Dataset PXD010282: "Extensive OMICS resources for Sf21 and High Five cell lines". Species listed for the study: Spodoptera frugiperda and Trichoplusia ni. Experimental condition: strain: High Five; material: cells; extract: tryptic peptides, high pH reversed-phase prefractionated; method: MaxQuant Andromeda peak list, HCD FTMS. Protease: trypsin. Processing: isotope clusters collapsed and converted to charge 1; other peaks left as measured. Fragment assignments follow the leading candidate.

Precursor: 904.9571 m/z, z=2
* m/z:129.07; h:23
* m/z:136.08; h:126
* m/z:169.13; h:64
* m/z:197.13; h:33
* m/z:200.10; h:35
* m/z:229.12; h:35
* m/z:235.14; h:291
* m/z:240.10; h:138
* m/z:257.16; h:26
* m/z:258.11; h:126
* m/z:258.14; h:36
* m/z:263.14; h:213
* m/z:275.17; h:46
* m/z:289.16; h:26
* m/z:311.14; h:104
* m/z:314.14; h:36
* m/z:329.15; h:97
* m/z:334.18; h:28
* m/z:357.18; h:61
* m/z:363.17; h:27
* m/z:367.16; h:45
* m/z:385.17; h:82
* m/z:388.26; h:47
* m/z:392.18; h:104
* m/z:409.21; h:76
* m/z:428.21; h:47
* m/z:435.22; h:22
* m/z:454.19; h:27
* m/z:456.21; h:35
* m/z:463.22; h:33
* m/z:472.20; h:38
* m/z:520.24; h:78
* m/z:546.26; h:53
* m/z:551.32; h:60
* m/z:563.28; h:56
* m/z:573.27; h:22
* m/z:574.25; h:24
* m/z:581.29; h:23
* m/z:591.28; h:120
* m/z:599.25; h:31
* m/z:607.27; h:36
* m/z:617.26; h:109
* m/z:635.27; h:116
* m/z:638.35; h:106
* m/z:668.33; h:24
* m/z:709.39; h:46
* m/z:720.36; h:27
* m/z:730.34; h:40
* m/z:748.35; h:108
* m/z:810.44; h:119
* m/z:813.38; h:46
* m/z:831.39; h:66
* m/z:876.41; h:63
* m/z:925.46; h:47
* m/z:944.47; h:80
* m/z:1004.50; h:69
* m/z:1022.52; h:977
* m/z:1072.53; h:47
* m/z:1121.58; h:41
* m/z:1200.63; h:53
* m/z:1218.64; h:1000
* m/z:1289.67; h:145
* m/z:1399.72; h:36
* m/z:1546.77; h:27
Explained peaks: y2 +QK (275.17), y3 +I (388.26), y4 +Y (551.32), y5 +S (638.35), y6 +A (709.39), y7 +T (810.44), y8 +D (925.46), y9 +P (1022.52), y10 +V (1121.58), y11 +P (1218.64), y12 +A (1289.67), y14 +EQ (1546.77), b2 +YV (263.14), b3 +E (392.18), b4 +Q (520.24), b5 +A (591.28), y2-H2O (257.16), y2-NH3 (258.14), y9-H2O (1004.50), y11-H2O (1200.63), y13-H2O (1399.72), b5-H2O (573.27), b5-NH3 (574.25), a2 (235.14), a5 (563.28), PV-CO internal (169.13), PV internal (197.13), QA internal (200.10), VE internal (229.12), EQ-H2O internal (240.10), EQ internal (258.11), EQA-H2O internal (311.14), PDT internal (314.14), EQA internal (329.15), PDTA internal (385.17), PVPD internal (409.21), VEQA internal (428.21), ASYI internal (435.22), PDTAS internal (472.20), PVPDTA internal (581.29), PDTASY internal (635.27), imm Y (136.08)
Candidate: YVEQAPVPDTASYIQK
Probability correct: 99%
Modifications: none
Formula: C82H125N19O27
Monoisotopic mass: 1807.8992 Da
Cleavages seen: 13 of 15
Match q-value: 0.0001
Protein's organism: Trichoplusia ni
Observed mass: 1807.900 Da